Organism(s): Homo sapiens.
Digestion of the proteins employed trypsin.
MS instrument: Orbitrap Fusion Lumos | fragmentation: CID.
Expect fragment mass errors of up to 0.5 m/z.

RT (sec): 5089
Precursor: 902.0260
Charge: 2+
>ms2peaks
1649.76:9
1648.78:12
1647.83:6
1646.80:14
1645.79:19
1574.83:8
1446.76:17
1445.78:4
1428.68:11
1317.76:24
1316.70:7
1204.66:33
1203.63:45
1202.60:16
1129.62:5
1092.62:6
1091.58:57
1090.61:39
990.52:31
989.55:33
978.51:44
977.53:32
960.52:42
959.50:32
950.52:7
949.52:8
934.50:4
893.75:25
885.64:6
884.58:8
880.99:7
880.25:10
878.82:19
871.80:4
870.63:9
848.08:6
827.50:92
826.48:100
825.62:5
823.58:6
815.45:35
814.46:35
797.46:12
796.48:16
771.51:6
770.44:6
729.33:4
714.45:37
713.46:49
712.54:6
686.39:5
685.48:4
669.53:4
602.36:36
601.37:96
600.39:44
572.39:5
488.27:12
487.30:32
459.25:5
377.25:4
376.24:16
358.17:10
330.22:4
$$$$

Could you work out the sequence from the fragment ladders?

The precursor at m/z 902.0260, charge 2+, has a neutral mass of 1802.037 Da.

y ladder (C-terminus first), start = water + proton (19.018):
y1 376.24: +357.22 = K(+229.16)
y3 601.37: +225.13 = a gap that fits P + Q (order open)
y4 729.33: +127.96 = Q
y5 826.48: +97.15 = P
y6 989.55: +163.07 = Y
y7 1090.61: +101.06 = T
y8 1203.63: +113.02 = L/I
y9 1316.70: +113.07 = L/I
y10 1445.78: +129.08 = E
The last y ion falls 357.26 short of MH+, which corresponds to Q with the terminal +229.16

Take a proton (1.007) as the start and read the b series from the N-terminus:
b1 358.17: +357.16 = Q with the terminal +229.16
b2 487.30: +129.13 = E
b3 600.39: +113.09 = L/I
b4 713.46: +113.07 = L/I
b5 814.46: +101.00 = T
b6 977.53: +163.07 = Y
b8 1202.60: +225.07 = a gap that fits P + Q (order open)
Subtract the last b ion from the whole peptide (MH+, less water): 582.43 = a gap (residues unknown)

Sequence with mass gaps: [+229.1629]-QELLTYPQ<gap 225.13>K[+229.1629]. Read L as L or I.

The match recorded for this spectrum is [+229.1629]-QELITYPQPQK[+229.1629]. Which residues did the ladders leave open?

- PQ: calculated 225.111, observed 225.13
The whole peptide comes to 1802.034 Da, against 1802.037 measured.

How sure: 99%
Fragment assignments: {"y1+": 376.24, "y3+": 601.37, "y4+": 729.33, "y5+": 826.48, "y6+": 989.55, "y7+": 1090.61, "y8+": 1203.63, "y9+": 1316.70, "y10+": 1445.78, "b1+": 358.17, "b2+": 487.30, "b3+": 600.39, "b4+": 713.46, "b5+": 814.46, "b6+": 977.53, "b8+": 1202.60, "y4-NH3+": 712.54, "b5-H2O+": 796.48, "b6-H2O+": 959.50, "b6-NH3+": 960.52, "a1+": 330.22, "a2+": 459.25, "a3+": 572.39, "a4+": 685.48, "a6+": 949.52, "y1+ 13C": 377.25, "b2+ 13C": 488.27, "y3+ 13C": 602.36, "y8+ 13C": 1204.66}